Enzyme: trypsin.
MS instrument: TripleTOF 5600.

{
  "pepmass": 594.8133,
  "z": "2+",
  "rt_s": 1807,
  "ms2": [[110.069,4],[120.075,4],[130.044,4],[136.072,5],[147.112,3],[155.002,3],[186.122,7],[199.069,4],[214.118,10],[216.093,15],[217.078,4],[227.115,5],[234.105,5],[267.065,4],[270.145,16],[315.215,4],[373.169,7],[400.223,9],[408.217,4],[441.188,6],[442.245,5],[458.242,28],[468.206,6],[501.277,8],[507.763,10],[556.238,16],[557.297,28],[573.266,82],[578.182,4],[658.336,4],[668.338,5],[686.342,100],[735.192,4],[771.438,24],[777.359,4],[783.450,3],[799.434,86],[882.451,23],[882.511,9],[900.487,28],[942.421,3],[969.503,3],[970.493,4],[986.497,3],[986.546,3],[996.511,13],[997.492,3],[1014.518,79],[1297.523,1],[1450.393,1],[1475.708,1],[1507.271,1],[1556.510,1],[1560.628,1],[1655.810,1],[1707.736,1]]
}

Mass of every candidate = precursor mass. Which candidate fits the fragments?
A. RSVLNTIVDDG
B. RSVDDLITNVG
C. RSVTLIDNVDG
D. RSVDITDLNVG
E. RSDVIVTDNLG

Answer: B (RSVDDLITNVG). b and y ions with a match: 1 for A, 9 for B, 1 for C, 5 for D and 3 for E.

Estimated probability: 99%
Identified fragments: 458.24 (b_4); 573.27 (b_5); 686.34 (b_6); 799.43 (b_7); 400.22 (b_7²⁺); 900.49 (b_8); 1014.52 (b_9); 507.76 (b_9²⁺); 557.30 (b_10²⁺); 373.17 (y_4-NH3); 227.12 (b_2-NH3); 556.24 (b_5-NH3); 668.34 (b_6-H2O); 882.45 (b_8-H2O); 996.51 (b_9-H2O); 997.49 (b_9-NH3); 315.22 (a_3); 771.44 (a_7); 214.12 (NV internal)